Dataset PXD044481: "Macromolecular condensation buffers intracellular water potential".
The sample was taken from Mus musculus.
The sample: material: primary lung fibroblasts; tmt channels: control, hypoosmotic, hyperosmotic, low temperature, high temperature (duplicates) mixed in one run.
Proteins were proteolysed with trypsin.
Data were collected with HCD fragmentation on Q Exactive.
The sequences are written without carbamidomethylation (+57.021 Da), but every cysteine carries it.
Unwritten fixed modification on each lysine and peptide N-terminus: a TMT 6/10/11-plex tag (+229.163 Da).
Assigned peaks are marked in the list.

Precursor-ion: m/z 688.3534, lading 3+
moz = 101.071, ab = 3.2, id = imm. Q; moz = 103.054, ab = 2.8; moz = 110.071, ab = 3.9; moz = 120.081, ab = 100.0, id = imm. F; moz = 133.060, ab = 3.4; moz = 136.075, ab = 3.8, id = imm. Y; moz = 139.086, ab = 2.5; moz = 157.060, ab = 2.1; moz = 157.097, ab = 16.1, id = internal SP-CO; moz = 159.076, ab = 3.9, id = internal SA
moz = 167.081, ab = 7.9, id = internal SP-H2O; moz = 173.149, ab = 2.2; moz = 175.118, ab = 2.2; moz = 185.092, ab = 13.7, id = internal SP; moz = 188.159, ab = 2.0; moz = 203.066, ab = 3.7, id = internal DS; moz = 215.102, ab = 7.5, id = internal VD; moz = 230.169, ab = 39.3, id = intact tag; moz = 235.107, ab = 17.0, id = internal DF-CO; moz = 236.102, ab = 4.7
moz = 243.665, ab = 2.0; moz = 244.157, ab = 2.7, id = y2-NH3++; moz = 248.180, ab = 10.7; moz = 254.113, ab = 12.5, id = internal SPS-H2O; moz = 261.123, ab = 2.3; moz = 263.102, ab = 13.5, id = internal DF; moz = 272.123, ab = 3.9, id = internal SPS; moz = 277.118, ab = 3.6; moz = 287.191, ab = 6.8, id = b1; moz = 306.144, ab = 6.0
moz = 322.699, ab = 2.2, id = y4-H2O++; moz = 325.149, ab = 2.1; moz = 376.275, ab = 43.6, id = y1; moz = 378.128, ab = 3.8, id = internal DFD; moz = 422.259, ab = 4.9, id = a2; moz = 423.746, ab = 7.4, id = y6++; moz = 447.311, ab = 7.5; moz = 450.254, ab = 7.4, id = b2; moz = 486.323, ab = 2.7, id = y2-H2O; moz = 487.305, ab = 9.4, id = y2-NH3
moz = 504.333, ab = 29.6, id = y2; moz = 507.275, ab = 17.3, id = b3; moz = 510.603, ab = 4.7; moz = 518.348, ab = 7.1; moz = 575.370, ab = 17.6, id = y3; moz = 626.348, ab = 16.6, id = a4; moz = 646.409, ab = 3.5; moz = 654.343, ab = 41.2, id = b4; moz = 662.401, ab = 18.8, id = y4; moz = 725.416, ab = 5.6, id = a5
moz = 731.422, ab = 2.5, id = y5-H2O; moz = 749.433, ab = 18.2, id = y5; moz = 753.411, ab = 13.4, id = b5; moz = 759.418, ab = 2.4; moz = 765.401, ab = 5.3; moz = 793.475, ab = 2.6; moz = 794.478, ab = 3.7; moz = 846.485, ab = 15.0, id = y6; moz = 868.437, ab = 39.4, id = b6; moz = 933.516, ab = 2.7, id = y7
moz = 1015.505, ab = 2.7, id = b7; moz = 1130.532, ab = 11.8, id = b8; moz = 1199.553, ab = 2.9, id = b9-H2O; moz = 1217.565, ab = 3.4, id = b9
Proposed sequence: GYGFVDFDSPSSAQK, 99%
Modified residues: only the fixed ones; Chemical formula: C88[13C]8H141N19[15N]2O29; Monoisotopic mass: 2062.0413 Da; Precursor error: -1.4 ppm; Explained intensity: 87%; Cleavages seen: 14 of 14; From protein: RNA-binding motif, single-stranded-interacting protein 2 (Rbms2, Q8VC70); Residues: 100-114; Species: Mus musculus; Observed mass: 2062.038 Da